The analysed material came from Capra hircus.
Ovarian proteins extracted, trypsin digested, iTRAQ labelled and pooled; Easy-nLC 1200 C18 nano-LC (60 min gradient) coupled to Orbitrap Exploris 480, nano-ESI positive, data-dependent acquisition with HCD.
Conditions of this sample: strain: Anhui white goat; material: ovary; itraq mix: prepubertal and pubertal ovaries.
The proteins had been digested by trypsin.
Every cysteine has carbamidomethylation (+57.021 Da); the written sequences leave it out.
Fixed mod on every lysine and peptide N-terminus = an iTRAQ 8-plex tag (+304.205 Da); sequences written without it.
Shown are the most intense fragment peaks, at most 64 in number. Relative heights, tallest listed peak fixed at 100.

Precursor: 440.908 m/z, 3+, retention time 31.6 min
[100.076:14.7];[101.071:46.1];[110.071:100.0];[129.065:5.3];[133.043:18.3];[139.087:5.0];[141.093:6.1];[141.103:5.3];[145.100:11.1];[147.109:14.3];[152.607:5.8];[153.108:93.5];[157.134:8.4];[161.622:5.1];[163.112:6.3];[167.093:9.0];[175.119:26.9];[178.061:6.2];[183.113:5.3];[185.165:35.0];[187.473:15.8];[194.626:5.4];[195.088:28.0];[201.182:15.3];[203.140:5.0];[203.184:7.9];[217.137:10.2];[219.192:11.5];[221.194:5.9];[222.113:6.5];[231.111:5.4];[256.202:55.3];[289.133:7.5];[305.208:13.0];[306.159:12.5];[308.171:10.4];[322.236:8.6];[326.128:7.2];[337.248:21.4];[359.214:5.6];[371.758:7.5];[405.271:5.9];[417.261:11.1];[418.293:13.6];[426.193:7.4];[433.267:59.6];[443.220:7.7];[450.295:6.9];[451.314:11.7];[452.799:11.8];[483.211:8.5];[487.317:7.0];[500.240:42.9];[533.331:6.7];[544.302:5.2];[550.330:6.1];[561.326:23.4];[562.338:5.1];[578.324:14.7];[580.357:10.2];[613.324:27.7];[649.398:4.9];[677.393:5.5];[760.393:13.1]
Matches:
1) QQFLGHMR (99%)
Calculated mass: 1319.7075 Da | Protein: Aspartyl/asparaginyl beta-hydroxylase (ASPH, A0A452GAT4) | Position in protein: 424-431 | Measured neutral mass: 1319.702 Da | Order taken from the database: none
Peaks accounted for: [(101.07, "immonium Q"), (110.07, "immonium H"), (175.12, "y_1"), (222.11, "y_3^2+"), (289.13, "y_2-NH3"), (306.16, "y_2"), (308.17, "internal LGH"), (326.13, "internal GHM"), (426.19, "y_3-NH3"), (433.27, "b_1"), (443.22, "y_3"), (483.21, "y_4-NH3"), (500.24, "y_4"), (533.33, "a_2"), (544.30, "b_2-NH3"), (561.33, "b_2"), (613.32, "y_5"), (760.39, "y_6")]